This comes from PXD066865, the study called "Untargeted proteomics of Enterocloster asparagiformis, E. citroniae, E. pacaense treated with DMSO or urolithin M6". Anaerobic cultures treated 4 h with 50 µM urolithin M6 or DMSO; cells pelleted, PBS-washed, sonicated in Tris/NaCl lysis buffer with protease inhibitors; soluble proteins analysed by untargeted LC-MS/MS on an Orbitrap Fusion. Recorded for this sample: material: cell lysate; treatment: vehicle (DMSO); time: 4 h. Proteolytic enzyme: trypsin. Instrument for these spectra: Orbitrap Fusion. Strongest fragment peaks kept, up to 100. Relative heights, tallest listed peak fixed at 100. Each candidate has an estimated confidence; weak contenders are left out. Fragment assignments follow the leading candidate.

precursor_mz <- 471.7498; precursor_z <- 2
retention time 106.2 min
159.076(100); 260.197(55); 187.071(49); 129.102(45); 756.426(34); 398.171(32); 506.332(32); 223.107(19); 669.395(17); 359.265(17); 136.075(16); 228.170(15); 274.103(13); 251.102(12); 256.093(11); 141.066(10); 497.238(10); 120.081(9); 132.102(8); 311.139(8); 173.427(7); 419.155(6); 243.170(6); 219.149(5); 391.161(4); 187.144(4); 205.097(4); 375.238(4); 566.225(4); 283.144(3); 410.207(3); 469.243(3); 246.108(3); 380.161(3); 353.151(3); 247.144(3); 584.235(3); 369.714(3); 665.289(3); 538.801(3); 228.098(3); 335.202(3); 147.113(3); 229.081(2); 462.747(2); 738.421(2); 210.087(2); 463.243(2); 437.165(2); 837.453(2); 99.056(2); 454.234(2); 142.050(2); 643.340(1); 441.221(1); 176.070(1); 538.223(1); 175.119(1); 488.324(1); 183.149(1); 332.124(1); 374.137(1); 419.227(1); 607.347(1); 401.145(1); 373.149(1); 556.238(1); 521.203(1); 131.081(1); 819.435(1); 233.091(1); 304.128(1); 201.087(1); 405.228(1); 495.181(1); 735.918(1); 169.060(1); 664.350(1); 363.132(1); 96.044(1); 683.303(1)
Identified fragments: 132.102 (y1 +L), 260.197 (y2 +K), 359.265 (y3 +V), 506.332 (y4 +F), 669.395 (y5 +Y), 335.202 (y5++), 756.426 (y6 +S), 187.071 (b2 +DA), 274.103 (b3 +S), 437.165 (b4 +Y), 584.235 (b5 +F), 683.303 (b6 +V), 243.170 (y2-NH3), 488.324 (y4-H2O), 738.421 (y6-H2O), 369.714 (y6-H2O++), 405.228 (y7-H2O++), 169.060 (b2-H2O), 256.093 (b3-H2O), 419.155 (b4-H2O), 566.225 (b5-H2O), 665.289 (b6-H2O), 159.076 (a2), 246.108 (a3), 556.238 (a5), 462.747 (precursor-H2O++), 219.149 (int FV-CO), 223.107 (int SY-CO), 228.170 (int VK), 233.091 (int SY-H2O), 247.144 (int FV), 251.102 (int SY), 283.144 (int YF-CO), 311.139 (int YF), 375.238 (int FVK), 380.161 (int SYF-H2O), 398.171 (int SYF), 410.207 (int YFV), 497.238 (int SYFV), 120.081 (immonium F), 136.075 (immonium Y)
ID: DASYFVKL
P(correct): 0.99
Mods: none
Chemical formula: C45H67N9O13
Explained intensity: 80%
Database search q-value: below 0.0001
Order not fixed by the main ion series: D1-A2